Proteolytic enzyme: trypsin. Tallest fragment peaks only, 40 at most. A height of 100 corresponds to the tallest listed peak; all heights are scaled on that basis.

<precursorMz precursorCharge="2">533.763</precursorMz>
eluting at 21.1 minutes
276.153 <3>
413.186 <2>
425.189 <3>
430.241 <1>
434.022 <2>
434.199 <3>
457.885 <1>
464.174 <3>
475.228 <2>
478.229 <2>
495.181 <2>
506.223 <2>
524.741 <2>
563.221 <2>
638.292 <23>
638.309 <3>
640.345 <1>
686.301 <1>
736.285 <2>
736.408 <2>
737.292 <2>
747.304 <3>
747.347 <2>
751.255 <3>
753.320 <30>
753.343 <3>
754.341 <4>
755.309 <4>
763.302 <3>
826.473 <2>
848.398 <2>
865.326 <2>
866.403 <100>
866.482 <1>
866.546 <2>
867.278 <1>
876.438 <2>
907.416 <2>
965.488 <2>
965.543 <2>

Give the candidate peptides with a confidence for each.
TVIDYNGER
Match probability: 0.99

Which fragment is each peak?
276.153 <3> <none>
413.186 <2> <none>
425.189 <3> <y7-NH3(2+)>
430.241 <1> <none>
434.022 <2> <none>
434.199 <3> <none>
457.885 <1> <none>
464.174 <3> <none>
475.228 <2> <y4>
478.229 <2> <none>
495.181 <2> <none>
506.223 <2> <int(IDYN)>
524.741 <2> <none>
563.221 <2> <none>
638.292 <23> <y5>
638.309 <3> <none>
640.345 <1> <none>
686.301 <1> <none>
736.285 <2> <none>
736.408 <2> <none>
737.292 <2> <none>
747.304 <3> <none>
747.347 <2> <none>
751.255 <3> <none>
753.320 <30> <y6>
753.343 <3> <none>
754.341 <4> <none>
755.309 <4> <none>
763.302 <3> <none>
826.473 <2> <none>
848.398 <2> <y7-H2O>
865.326 <2> <none>
866.403 <100> <y7>
866.482 <1> <none>
866.546 <2> <none>
867.278 <1> <none>
876.438 <2> <none>
907.416 <2> <none>
965.488 <2> <none>
965.543 <2> <none>

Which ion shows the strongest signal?
Peak at m/z 866.403, assigned y7: the last 7 residues (IDYNGER), charge 1+.

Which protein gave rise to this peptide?
Protein disulfide-isomerase (P4HB, P07237), residues 453 to 461.

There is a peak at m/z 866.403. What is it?
The peak at m/z 866.403 is the ion y7, which here means the last 7 residues (IDYNGER), charge 1+.